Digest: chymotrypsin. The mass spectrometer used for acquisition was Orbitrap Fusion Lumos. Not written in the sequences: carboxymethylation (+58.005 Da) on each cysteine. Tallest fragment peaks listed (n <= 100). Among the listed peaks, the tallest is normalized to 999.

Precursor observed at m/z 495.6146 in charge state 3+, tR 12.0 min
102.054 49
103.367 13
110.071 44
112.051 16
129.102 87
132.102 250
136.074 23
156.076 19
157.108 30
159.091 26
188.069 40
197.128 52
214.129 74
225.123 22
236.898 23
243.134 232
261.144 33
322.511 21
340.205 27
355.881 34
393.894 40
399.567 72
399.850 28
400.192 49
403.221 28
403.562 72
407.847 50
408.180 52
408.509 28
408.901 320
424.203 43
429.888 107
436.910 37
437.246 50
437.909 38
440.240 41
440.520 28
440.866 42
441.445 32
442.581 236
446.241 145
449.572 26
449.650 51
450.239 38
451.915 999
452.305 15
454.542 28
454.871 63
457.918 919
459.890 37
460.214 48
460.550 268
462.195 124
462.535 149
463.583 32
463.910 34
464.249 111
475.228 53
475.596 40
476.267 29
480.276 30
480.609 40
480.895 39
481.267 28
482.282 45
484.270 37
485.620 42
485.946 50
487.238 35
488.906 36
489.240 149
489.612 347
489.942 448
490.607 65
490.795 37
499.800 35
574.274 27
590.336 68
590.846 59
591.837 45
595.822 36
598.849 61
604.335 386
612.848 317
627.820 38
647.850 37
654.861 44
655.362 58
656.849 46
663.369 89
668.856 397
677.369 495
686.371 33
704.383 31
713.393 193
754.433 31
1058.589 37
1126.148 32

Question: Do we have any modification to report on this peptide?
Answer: None.

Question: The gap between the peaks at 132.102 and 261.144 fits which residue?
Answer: Observed 129.042, residue mass 129.043, matched to glutamate (E).

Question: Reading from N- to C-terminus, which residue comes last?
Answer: Leucine or isoleucine [L/I].

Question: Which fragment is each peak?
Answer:
imm. E 102.054
y1+ 132.102
b2++ 157.108
b3++ 214.129
y2-H2O+ 243.134
y2+ 261.144
y4+ 487.238
p-H2O+++ 489.612
p-NH3+++ 489.942
b8-H2O++ 490.795
b8++ 499.800
y5+ 574.274
b10-NH3++ 604.335
b10++ 612.848
b11-NH3++ 668.856
b11++ 677.369
y9+ 1058.589

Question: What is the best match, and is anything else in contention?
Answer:
1) RRNVKRTSPEEL, secure